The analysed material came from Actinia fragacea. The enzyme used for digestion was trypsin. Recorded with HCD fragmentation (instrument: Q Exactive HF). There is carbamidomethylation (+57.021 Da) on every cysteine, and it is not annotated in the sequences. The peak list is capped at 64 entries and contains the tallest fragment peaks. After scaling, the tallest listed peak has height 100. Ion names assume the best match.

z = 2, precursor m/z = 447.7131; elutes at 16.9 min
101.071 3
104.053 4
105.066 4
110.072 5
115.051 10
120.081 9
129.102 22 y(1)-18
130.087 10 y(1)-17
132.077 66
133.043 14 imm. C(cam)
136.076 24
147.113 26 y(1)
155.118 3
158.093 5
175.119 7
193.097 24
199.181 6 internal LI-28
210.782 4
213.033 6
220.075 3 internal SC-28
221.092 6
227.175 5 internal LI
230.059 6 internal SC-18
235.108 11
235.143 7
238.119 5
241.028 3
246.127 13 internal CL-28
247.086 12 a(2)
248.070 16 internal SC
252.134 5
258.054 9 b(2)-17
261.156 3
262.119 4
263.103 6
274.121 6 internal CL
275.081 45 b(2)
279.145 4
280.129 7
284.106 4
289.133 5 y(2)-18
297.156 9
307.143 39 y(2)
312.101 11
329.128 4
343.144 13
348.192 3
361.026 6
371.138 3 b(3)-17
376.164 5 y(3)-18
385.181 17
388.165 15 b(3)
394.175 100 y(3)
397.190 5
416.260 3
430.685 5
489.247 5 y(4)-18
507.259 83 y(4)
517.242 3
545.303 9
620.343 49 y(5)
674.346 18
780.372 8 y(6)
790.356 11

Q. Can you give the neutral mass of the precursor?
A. Take the m/z, subtract 1.00728, multiply what remains by 2, and you get 893.412 Da.

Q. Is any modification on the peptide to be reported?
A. No.

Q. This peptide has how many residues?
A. Peptide length = 7 residues.

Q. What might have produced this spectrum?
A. NCLISCK (0.99)